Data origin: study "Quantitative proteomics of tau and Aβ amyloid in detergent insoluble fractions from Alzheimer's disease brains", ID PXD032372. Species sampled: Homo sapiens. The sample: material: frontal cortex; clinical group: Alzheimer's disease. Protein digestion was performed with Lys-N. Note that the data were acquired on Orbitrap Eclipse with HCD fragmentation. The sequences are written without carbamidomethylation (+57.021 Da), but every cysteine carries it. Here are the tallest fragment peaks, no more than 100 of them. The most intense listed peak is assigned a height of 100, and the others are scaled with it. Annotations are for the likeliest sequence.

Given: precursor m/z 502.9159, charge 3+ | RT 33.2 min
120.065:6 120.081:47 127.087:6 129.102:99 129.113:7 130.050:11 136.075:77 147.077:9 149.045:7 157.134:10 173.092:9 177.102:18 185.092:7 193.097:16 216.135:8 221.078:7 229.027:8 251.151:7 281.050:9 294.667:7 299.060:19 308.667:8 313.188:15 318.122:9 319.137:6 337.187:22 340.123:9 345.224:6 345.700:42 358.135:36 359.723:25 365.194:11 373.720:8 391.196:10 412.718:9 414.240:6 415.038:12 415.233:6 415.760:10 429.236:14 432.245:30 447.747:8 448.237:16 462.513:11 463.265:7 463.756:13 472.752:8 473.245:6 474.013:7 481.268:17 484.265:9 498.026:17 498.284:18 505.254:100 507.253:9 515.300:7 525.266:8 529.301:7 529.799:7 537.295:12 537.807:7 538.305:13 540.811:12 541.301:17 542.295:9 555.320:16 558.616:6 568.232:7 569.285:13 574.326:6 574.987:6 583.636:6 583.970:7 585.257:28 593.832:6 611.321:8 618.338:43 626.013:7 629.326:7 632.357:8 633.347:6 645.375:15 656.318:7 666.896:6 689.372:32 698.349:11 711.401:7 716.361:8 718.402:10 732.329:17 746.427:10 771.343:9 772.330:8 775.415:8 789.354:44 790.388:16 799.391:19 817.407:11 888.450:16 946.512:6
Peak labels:
b2^2 129.102
Imm-Y 136.075
Imm-F 120.081
y7 789.354
y3 358.135
y5 585.257
b5-17 481.268
y6 732.329
b6 555.320
b6-17 538.305
internal NLH 365.194
b7 718.402
y7-18 771.343
y3-18 340.123
b8 775.415
y7-17 772.330
y2 221.078
y5-17 568.232
internal GFN 319.137
Proposed peptide: KKGPSGYGFNLHSD 0.99
Modified residues: none
Bonds covered: 7 of 13
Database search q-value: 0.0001
From protein: Na(+)/H(+) exchange regulatory cofactor NHE-RF1 (NHERF1, O14745)
Taxon: Homo sapiens
Neutral mass: 1505.726 Da
Further peaks fit a co-eluting peptide: KAVENSSTAIGIRC (3+), giving y4 505.254, b5 542.295, y5 618.338, b6 629.326, y6 689.372, b8 817.407